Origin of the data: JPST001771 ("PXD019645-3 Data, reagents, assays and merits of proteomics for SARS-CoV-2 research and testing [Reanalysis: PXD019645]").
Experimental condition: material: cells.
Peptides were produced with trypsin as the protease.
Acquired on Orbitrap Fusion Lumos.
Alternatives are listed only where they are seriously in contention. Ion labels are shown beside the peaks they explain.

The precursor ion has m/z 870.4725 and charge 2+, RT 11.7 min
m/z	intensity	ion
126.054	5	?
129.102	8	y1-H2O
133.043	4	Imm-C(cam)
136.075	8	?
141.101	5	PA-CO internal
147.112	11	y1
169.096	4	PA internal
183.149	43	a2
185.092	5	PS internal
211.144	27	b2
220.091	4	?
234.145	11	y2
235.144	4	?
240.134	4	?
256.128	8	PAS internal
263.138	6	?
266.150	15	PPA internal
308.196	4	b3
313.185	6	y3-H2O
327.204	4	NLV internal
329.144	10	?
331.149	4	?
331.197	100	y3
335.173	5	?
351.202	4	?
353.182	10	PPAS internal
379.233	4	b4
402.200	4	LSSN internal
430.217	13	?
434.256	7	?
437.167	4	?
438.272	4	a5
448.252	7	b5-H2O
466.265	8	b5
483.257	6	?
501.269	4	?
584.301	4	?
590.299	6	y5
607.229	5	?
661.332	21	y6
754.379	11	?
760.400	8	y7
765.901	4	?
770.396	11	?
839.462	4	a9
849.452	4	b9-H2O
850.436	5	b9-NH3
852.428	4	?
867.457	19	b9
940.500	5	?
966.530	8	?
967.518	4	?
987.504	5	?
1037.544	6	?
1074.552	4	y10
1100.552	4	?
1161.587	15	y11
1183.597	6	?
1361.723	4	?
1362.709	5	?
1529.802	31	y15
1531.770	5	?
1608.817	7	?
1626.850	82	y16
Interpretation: LPPASLSSNLVAC(cam)VPSK
Posterior probability: 99%
Not ruled out: n/a
PTMs: carbamidomethylation on C13
Theoretical neutral mass: 1738.9288 Da
Error: +1.0 ppm
Bond coverage: 14 of 16
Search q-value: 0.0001
Order not shown by the fragments: S8-N9, C13-V14